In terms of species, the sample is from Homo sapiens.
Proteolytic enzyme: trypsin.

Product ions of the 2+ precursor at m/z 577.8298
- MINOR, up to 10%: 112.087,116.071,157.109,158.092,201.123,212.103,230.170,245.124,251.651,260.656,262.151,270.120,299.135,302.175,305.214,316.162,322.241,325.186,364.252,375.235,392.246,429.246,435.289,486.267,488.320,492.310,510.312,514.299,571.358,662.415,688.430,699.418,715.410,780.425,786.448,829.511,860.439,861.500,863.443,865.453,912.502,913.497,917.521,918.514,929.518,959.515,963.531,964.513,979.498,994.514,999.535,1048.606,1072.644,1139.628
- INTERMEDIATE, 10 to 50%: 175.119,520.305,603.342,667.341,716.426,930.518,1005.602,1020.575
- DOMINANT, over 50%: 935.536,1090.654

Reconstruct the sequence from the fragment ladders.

The precursor ion (m/z 577.8298, charge 2+) has a neutral mass of 1153.645 Da.

Reading from the C-terminal end, the y series starts at water plus a proton (19.018):
y1 175.119: +156.101 = R
y2 262.151: +87.032 = S
y3 375.235: +113.084 = L/I
y4 488.320: +113.085 = L/I
From the end of the y ladder to the whole peptide (MH+): 666.33 = unidentified residues

b series read N-terminus first; origin at a proton (1.007):
b1 392.246: +391.239 = S with the terminal +304.21
b2 520.305: +128.059 = Q
b3 667.341: +147.036 = M(+15.99)
b4 780.425: +113.084 = L/I
(MH+ - H2O) less the final b ion: 356.22 = unidentified residues

This spectrum was matched to [TMTpro]-SQM[Oxidation]LLSR, which has a computed mass of 1153.645 Da. Caveat: nothing in these steps tells L from I.

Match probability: 0.99
Peak annotations: 112.087 imm. R-NH3; 157.109 y1-H2O; 158.092 y1-NH3; 175.119 y1; 245.124 y2-NH3; 262.151 y2; 305.214 intact tag; 364.252 a1; 375.235 y3; 392.246 b1; 488.320 y4; 492.310 a2; 520.305 b2; 571.358 y5-CH4SO; 603.342 b3-CH4SO; 667.341 b3; 699.418 y6-CH4SO; 716.426 b4-CH4SO; 780.425 b4; 829.511 b5-CH4SO